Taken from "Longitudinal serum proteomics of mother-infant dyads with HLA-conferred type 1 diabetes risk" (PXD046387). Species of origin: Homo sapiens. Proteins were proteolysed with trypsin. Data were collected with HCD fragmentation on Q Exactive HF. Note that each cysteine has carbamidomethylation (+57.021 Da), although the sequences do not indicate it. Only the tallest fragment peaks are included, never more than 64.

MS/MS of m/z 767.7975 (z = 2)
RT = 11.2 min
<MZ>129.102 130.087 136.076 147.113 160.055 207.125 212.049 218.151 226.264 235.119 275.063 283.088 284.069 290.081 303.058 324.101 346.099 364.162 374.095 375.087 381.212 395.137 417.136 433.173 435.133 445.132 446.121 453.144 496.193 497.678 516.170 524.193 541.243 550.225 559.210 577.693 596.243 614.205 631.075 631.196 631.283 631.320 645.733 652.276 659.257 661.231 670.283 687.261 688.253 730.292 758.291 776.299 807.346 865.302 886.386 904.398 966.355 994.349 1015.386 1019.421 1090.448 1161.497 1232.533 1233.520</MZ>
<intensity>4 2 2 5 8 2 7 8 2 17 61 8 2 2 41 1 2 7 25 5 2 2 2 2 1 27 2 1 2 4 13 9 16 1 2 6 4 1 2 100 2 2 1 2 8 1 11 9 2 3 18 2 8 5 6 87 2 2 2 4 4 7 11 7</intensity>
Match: unassigned